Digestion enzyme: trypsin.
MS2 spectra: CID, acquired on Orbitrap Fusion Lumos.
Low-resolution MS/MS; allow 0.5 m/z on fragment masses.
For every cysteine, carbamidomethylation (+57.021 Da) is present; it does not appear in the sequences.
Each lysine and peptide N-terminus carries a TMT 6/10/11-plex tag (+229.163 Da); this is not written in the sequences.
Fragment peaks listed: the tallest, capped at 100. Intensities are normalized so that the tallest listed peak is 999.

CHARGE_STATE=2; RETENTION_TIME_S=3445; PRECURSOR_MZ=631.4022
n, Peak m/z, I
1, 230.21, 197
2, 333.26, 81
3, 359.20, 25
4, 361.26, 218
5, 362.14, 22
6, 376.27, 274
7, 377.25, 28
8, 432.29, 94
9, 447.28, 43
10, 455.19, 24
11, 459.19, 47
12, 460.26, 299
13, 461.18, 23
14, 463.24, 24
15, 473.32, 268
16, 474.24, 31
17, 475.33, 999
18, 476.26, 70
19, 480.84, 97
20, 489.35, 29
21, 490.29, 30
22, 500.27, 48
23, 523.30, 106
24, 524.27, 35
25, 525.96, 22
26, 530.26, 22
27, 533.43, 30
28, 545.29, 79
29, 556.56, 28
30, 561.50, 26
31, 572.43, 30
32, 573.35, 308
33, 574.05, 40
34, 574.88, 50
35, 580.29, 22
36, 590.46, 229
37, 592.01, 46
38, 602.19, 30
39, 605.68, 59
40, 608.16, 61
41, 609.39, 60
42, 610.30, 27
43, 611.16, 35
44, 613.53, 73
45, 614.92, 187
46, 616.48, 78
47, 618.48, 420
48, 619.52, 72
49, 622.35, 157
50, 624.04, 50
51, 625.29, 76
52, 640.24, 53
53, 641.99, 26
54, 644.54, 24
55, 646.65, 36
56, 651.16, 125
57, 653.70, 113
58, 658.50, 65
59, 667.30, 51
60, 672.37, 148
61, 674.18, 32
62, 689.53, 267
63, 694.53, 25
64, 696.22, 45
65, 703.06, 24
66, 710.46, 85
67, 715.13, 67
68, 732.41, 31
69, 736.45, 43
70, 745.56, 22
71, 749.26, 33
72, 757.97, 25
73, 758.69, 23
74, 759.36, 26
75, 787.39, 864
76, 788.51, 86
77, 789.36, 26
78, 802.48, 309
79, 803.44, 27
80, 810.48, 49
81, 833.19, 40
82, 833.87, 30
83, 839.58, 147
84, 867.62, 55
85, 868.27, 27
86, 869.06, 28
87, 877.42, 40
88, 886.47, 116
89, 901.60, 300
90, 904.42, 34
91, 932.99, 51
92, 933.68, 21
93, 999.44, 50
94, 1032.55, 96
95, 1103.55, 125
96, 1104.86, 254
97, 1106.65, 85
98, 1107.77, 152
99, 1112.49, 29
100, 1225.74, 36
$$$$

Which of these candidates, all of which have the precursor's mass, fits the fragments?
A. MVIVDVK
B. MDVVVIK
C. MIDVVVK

Answer A: MVIVDVK. Matched b and y ions per candidate: 12 for A, 8 for B and 9 for C.

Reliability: 99%
What each peak is: 475.33 [y2] | 787.39 [b5] | 802.48 [y5] | 573.35 [b3] | 901.60 [y6] | 460.26 [b2] | 376.27 [y1] | 689.53 [y4] | 590.46 [y3] | 361.26 [b1] | 622.35 [parent-H2O++] | 672.37 [b4] | 886.47 [b6] | 432.29 [a2] | 788.51 [b5 isotope] | 333.26 [a1] | 545.29 [a3] | 476.26 [y2 isotope] | 572.43 [y3-H2O] | 377.25 [y1 isotope] | 803.44 [y5 isotope] | 359.20 [y1-NH3] | 461.18 [b2 isotope] | 362.14 [b1 isotope]